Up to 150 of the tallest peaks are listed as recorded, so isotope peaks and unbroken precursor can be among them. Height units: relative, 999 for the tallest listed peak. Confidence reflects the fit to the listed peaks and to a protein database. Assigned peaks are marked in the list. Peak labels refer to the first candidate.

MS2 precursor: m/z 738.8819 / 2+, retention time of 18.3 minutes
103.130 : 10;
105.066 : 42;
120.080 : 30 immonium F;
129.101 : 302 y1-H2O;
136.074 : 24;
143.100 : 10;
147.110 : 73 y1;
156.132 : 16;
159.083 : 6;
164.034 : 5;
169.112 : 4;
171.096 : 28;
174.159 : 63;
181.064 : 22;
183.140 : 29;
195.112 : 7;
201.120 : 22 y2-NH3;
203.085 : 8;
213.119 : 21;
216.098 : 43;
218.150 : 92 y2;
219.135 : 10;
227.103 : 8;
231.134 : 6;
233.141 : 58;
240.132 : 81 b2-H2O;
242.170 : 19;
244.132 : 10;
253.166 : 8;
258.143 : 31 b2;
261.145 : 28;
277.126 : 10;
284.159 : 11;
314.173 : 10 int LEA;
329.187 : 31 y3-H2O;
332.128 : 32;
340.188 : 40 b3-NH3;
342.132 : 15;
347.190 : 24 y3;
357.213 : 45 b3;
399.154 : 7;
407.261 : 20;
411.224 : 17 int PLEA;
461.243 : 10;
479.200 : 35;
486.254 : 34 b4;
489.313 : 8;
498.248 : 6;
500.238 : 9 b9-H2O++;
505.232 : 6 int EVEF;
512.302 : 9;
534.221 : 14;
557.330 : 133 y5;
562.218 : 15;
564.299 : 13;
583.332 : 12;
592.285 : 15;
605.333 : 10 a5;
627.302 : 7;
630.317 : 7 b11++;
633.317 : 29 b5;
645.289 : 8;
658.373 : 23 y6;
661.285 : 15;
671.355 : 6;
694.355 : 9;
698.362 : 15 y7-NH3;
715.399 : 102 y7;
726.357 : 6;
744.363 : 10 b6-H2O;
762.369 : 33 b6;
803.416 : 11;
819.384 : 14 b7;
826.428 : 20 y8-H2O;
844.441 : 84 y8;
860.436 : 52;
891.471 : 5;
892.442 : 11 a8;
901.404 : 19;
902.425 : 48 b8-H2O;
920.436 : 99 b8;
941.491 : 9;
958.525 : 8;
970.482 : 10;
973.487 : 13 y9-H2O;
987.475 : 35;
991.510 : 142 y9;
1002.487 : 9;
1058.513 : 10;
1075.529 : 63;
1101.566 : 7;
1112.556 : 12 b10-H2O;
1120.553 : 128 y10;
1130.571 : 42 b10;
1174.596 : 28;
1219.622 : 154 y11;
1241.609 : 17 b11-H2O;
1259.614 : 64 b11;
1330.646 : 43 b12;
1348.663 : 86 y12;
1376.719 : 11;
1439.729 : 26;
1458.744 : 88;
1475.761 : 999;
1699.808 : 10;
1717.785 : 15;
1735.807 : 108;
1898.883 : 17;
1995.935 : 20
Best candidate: KEVEFEGTPLEAK, 99%
Modifications: none; Molecular formula: C66H105N15O23; Share of listed intensity explained: 48%; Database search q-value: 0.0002; Precursor neutral mass: 1475.749 Da

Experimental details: Digestion: trypsin.